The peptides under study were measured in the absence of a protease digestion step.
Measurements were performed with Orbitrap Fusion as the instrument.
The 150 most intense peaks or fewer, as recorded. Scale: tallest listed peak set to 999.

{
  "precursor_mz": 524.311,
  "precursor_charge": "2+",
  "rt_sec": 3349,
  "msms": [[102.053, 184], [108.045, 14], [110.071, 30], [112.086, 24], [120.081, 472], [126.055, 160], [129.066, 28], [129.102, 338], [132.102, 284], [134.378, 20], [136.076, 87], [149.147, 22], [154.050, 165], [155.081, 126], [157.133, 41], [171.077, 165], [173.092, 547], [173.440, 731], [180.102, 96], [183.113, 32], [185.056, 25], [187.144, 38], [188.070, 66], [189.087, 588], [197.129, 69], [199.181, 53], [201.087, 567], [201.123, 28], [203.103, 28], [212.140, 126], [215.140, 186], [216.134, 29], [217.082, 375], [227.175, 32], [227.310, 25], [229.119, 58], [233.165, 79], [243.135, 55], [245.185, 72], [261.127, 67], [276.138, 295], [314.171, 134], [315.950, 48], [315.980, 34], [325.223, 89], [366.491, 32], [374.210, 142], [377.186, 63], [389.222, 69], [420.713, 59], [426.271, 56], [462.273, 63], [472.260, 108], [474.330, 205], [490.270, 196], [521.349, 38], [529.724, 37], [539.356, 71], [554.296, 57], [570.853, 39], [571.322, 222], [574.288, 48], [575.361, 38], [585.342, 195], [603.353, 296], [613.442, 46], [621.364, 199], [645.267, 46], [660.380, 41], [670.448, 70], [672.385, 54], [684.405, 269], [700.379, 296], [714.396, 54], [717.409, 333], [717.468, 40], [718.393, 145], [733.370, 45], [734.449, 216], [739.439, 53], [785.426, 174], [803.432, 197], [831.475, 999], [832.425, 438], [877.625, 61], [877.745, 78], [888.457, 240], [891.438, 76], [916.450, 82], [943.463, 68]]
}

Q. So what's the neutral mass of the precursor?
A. 1046.607 Da, calculated as (m/z − 1.00728) × 2.

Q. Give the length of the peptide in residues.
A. 9 residues long.

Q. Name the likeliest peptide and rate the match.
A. AEILM[+15.9949]KTLL (very strong, 99%)

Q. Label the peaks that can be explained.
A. y1 (132.102) | a2 (173.092) | b2 (201.087) | y2-H2O (227.175) | y2 (245.185) | b3 (314.171) | internal-ILM[+15.9949] (374.210) | internal-M[+15.9949]KT (377.186) | internal-LM[+15.9949]K (389.222) | y4 (474.330) | internal-LM[+15.9949]KT (490.270) | b5 (574.288) | y5-H2O (603.353) | y5 (621.364) | y6-CH4SO (670.448) | y6 (734.449) | b7-CH4SO (739.439) | b7-H2O (785.426) | b7 (803.432)

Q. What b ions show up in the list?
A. b2, b3, b5 and b7.